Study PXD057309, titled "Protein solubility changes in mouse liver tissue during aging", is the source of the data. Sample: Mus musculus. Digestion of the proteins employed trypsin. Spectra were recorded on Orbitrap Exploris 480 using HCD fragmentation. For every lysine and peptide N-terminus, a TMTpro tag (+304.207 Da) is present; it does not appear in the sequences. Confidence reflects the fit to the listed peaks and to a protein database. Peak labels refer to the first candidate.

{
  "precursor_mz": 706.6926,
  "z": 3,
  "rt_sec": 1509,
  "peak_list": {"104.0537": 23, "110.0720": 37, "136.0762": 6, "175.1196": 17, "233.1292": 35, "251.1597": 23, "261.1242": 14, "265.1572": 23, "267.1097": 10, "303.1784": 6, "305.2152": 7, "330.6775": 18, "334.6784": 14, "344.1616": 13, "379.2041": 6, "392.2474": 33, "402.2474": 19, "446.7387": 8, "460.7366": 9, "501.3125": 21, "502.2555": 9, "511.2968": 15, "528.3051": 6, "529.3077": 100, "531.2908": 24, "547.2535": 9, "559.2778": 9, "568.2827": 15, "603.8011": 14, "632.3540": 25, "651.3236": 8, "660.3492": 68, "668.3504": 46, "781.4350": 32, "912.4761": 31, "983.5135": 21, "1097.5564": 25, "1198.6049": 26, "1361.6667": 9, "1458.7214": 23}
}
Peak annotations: 104.0537 is Imm-M; 110.0720 is Imm-H; 136.0762 is Imm-Y; 175.1196 is y(1); 233.1292 is PY-CO internal; 261.1242 is PY internal; 265.1572 is b(2)++; 267.1097 is HE internal; 303.1784 is y(2); 305.2152 is whole tag; 330.6775 is b(3)++; 334.6784 is y(5)++; 379.2041 is b(4)++; 392.2474 is b(1); 402.2474 is y(3); 460.7366 is b(5)++; 501.3125 is a(2); 502.2555 is b(6)-H2O++; 511.2968 is b(2)-H2O; 529.3077 is b(2); 531.2908 is y(4); 547.2535 is PYTNA internal; 559.2778 is b(7)-H2O++; 568.2827 is b(7)++; 603.8011 is b(8)++; 632.3540 is a(3); 651.3236 is y(5)-NH3; 660.3492 is b(3); 668.3504 is y(5); 781.4350 is y(6); 912.4761 is y(7); 983.5135 is y(8); 1097.5564 is y(9); 1198.6049 is y(10); 1361.6667 is y(11); 1458.7214 is y(12)
Assignment: SHMPYTNAMIHEVQR [99%]
Elemental formula: C85[13C]7H145N25[15N]2O26S2
Precursor error: +4.2 ppm
Matched intensity: 94%
Source protein: Cytochrome P450 2C54 (Cyp2c54, Q6XVG2)
Location: 343-357
Measured neutral mass: 2117.056 Da
Residues whose order the peaks leave open: none